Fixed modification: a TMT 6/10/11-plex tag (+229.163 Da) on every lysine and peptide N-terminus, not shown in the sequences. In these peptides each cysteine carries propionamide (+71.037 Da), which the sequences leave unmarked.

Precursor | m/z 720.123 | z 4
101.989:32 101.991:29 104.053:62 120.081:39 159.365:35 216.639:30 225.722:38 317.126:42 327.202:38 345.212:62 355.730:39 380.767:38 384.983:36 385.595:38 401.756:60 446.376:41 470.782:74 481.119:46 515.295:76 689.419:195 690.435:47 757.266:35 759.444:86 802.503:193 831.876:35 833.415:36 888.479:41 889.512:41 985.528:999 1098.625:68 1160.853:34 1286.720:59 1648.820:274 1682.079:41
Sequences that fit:
#1 QLFALSCAAEEQGMLPEDLSGVIR - 90%
Chemical formula: C122[13C]4H206N31[15N]O40S2
Explained intensity: 66%
Backbone bonds with an ion: 7 of 23
Protein: Guanine nucleotide-binding protein G(i) subunit alpha-2 (Gnai2, P08752)
Organism: Mus musculus
Neutral mass: 2876.463 Da
Order not shown by the fragments: Q1-A4, S6-G13, D18-R24
Fragment ions:
- imm M, 104.053
- imm F, 120.081
- int(CAA), 317.126
- b4, 689.419
- y7, 759.444
- b5, 802.503
- y8, 888.479
- y9, 985.528
- y10, 1098.625
- b13, 1648.820

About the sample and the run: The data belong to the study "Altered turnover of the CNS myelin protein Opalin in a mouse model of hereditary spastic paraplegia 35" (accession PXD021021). The sample analysed here came from Mus musculus. Sample conditions: material: brain myelin; mixed conditions: wild type and FA2H knockout at 6, 13 and 17 months. enzyme=trypsin. MS instrument: LTQ Orbitrap Velos. These are deconvoluted peaks, so an ion of higher charge, the precursor included, can appear at its 1+ m/z.